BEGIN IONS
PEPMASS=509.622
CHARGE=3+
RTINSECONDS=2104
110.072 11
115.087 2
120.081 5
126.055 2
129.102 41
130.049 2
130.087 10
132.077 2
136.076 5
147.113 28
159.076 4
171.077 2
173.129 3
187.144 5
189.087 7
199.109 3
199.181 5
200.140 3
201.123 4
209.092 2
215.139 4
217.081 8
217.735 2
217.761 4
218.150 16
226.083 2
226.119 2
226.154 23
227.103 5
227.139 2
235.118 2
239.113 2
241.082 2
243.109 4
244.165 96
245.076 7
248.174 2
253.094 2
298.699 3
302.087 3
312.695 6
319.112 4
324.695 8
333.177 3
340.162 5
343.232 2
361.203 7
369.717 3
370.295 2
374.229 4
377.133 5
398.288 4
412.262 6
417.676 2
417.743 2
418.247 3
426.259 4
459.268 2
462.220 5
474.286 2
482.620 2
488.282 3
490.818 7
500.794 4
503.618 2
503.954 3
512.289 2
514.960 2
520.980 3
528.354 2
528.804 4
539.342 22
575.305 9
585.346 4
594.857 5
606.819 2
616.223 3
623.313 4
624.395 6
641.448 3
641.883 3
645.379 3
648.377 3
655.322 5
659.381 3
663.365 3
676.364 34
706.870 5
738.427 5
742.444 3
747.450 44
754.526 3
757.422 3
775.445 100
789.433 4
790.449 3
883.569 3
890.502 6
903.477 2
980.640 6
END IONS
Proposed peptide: RKLPENLTLEDAK
P(correct): 99%
Molecular formula: C66H115N19O22; Share of listed intensity explained: 22%; Backbone bonds with an ion: 10 of 12; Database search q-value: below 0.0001; From protein: Histone acetyltransferase KAT2A (Kat2a, Q9JHD2)
Ions assigned: y1-H2O (129.10); y1 (147.11); y2 (218.15); y1-NH3 (130.09); y5 (575.31); b6-NH3^2 (361.20); b5^2 (312.70); y4 (462.22); b6 (738.43); y2-NH3 (201.12); b3 (398.29); y7 (789.43); b7^2 (426.26); y2-H2O (200.14); y3 (333.18); b6^2 (369.72); precursor-H2O^3+i (503.95); b7-NH3^2 (417.74); precursor-H2O^3 (503.62); a3 (370.30); y8 (903.48); b4^2 (248.17)

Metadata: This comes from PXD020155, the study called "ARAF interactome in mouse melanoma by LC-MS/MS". Sample species: Mus musculus. Conditions of this sample: strain: NRAS-mutated mouse melanoma cells; material: cultured melanoma cells; medium: HAM F-12 with 10% fetal bovine serum; extract: anti-ARAF immunoprecipitation, on-bead tryptic digest. The proteins had been digested by trypsin. Tandem mass spectra were obtained on Q Exactive HF-X by means of HCD fragmentation.